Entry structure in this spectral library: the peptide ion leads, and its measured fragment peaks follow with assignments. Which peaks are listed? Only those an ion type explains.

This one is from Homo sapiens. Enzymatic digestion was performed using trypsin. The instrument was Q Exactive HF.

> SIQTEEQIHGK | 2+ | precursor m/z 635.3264
147.112, 11.5 [y1]
173.128, 100.0 [a2]
195.090, 11.3 [internal-HG]
201.123, 20.5 [b2]
204.135, 25.9 [y2]
341.194, 41.0 [y3]
454.281, 10.7 [y4]
526.267, 15.7 [y9-18^2]
526.760, 13.9 [y9-17^2]
582.332, 10.0 [y5]
840.429, 13.4 [y7]
941.471, 17.0 [y8]
Probability: 0.99

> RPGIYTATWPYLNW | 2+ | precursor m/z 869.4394
159.092, 98.5 [imm(W)]
205.096, 16.9 [y1]
302.115, 38.9 [y2-17]
319.140, 30.0 [y2]
415.198, 9.1 [y3-17]
488.249, 15.9 [internal-PYLN]
514.769, 18.5 [b9-18^2]
523.774, 7.4 [b9^2]
572.296, 10.4 [b10^2]
675.320, 7.8 [y5-17]
692.342, 19.8 [y5]
759.403, 16.0 [b7]
842.452, 20.7 [b8-18]
843.442, 11.8 [b8-17]
860.478, 41.0 [b8]
1018.551, 100.0 [a9]
1046.539, 96.9 [b9]
1306.655, 30.3 [b11]
Probability: 0.99

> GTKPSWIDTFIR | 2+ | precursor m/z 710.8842
159.091, 22.4 [imm(W)]
175.118, 25.0 [y1]
269.161, 6.1 [b3-18]
288.202, 6.1 [y2]
353.161, 4.7 [internal-PSW-18]
371.168, 4.7 [internal-PSW]
536.324, 24.6 [y4]
651.341, 8.0 [y5]
950.504, 11.2 [y7]
1037.551, 17.7 [y8]
1116.585, 6.8 [y9-18]
1134.587, 100.0 [y9]
Probability: 0.99